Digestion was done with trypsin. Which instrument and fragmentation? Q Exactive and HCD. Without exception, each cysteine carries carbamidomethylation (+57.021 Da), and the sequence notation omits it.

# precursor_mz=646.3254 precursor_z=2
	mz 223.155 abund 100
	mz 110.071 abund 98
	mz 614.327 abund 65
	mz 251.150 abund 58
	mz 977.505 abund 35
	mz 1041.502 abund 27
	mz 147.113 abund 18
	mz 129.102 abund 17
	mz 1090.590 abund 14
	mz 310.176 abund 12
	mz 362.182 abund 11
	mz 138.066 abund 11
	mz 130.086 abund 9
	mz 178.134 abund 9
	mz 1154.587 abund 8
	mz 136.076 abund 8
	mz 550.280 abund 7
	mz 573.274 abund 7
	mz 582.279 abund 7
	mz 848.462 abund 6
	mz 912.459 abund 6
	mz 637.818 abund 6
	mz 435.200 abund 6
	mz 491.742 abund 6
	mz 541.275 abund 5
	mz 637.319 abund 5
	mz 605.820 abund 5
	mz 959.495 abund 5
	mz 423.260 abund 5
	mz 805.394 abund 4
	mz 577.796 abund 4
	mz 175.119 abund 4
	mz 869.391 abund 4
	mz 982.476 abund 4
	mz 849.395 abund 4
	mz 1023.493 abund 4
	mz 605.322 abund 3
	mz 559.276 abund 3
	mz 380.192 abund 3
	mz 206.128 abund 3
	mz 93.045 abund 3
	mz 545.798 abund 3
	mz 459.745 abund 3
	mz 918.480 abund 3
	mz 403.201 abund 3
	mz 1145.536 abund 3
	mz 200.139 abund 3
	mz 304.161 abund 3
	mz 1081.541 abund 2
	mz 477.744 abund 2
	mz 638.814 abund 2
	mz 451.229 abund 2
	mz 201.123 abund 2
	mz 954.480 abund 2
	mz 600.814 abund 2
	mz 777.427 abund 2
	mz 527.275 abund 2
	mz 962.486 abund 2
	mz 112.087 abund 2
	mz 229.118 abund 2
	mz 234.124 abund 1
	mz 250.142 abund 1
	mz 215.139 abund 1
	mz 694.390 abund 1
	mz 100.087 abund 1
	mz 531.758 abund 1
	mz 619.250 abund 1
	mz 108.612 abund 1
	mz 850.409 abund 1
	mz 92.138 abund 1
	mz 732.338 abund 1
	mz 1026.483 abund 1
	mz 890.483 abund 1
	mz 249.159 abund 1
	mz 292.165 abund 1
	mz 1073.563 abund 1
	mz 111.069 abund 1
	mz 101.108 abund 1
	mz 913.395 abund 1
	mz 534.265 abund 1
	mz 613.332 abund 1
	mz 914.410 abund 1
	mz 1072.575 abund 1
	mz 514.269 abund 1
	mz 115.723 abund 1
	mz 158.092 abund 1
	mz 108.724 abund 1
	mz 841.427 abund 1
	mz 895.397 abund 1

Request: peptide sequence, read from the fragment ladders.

For precursor m/z 646.3254 and charge 2+: neutral mass 1290.636 Da.

y ladder from the C-terminus, baseline water + proton = 19.018:
y1 147.113: +128.095 = K
y2 310.176: +163.063 = Y
y3 423.260: +113.084 = L/I
y5 694.390: +271.130 = maybe D + R; order not shown
y6 841.427: +147.037 = M(+15.99)
y7 912.459: +71.032 = A
y8 1041.502: +129.043 = E
y9 1154.587: +113.085 = L/I
Beyond the last y ion, up to the whole peptide (MH+): 137.06 = H

b-ion ladder, read starting at the N-terminus, from a single proton (1.007):
b2 251.150: +250.143 = maybe H + L/I; order not shown
b3 380.192: +129.042 = E
b4 451.229: +71.037 = A
b 869.391: +418.162 = an unassigned stretch
b 982.476: +113.085 = L/I
b 1145.536: +163.060 = Y
The whole peptide (MH+ - H2O) lies 128.10 above the last b ion, matching K

Reading, N- to C-terminus: HLEAM(ox)[271.130 Da]LYK (unresolved stretches are given as masses). Each L may be isoleucine.

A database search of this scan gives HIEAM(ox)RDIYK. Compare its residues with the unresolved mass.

RD weighs 271.128, for the gap of 271.130.
Calculated mass 1290.639 Da; observed 1290.636 Da.

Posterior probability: 99%
Fragment matches:
mz,ion
223.155,a2
110.071,immonium H
614.327,prec-CH4SO++
251.150,b2
977.505,y8-CH4SO
1041.502,y8
147.113,y1
129.102,y1-H2O
1090.590,y9-CH4SO
310.176,y2
362.182,b3-H2O
130.086,y1-NH3
1154.587,y9
136.076,immonium Y
573.274,b9++
848.462,y7-CH4SO
912.459,y7
637.818,prec-NH3++
435.200,b7++
491.742,b8++
637.319,prec-H2O++
423.260,y3
805.394,b7-CH4SO
577.796,y9++
869.391,b7
982.476,b8
1023.493,y8-H2O
380.192,b3
545.798,y9-CH4SO++
918.480,b8-CH4SO
1145.536,b9
1081.541,b9-CH4SO
451.229,b4
201.123,internal-DI-CO
954.480,a8
777.427,y6-CH4SO
112.087,immonium R-NH3
229.118,internal-DI
694.390,y5
292.165,y2-H2O
101.108,immonium K
534.265,b5-CH4SO
841.427,y6